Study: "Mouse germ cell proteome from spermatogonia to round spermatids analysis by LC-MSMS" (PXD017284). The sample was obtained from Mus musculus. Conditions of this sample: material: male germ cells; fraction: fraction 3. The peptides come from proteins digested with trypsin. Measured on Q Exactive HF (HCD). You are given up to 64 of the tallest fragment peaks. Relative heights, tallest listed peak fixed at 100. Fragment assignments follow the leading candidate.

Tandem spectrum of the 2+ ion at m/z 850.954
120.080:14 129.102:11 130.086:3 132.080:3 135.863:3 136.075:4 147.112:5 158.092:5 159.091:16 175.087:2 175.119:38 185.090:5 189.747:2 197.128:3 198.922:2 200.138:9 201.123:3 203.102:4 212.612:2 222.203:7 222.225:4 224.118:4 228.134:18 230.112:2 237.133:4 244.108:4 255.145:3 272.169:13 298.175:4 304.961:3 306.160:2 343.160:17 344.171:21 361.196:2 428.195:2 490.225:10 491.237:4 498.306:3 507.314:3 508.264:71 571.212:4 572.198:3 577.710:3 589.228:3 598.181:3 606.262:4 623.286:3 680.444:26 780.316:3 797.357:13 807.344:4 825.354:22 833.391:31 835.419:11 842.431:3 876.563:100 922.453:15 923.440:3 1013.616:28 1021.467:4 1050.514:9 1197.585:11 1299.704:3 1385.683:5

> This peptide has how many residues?
15 amino acid residues.

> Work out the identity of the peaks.
y_1 +R at 175.12; y_2 +P at 272.17; y_6 at 680.44; y_8 +PV at 876.56; y_9 +H at 1013.62; y_9++ at 507.31; b_2 +WG at 244.11; b_5 +TED at 589.23; b_7 +VH at 825.35; b_9 +PV at 1021.47; y_1-NH3 at 158.09; y_2-NH3 at 255.15; b_5-H2O at 571.21; b_7-H2O at 807.34; a_7 at 797.36; precursor-NH3++ at 842.43; internal-PV at 197.13; internal-VH at 237.13; immonium W at 159.09

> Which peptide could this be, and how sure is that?
WGTEDVHPVPVLVPR (99%)

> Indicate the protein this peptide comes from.
Reproductive homeobox 7B (Rhox7b, A6PW38), residues 184 to 198 (other genes whose proteins hold it: 1).

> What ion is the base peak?
m/z 876.563 is labelled y_8, which refers to the last 8 residues (PVPVLVPR), charge 1+.

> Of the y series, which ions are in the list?
y1, y2, y6, y8 and y9.